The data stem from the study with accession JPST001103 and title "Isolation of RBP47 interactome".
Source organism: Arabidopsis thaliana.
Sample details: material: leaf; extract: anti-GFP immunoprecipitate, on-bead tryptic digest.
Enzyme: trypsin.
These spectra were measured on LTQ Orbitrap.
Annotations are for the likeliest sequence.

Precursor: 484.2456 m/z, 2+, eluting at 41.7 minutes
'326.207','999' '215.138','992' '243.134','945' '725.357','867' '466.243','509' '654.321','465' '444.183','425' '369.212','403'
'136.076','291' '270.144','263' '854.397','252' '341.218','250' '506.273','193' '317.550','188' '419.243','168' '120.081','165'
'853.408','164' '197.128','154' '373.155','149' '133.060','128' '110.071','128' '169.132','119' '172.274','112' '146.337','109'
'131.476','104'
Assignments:
| m/z | ion |
|---|---|
| 133.060 | y1 +N |
| 444.183 | y4 +HSS |
| 654.321 | y6 +PI |
| 725.357 | y7 +A |
| 854.397 | y8 +E |
| 243.134 | b2 +IE |
| 215.138 | a2 |
| 419.243 | APIH internal |
| 110.071 | imm. H |
Candidate: IEAPIHSSN
Assignment confidence: very high
Runners-up: none found
Molecular formula: C41H66N12O15 | Mass error: -0.4 ppm | Intensity explained: 51% | Bonds covered: 5 of 8 | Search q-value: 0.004 | Measured neutral mass: 966.477 Da | Specificity: one end was not made by the enzyme | Order taken from the database: P4-I5, H6-S8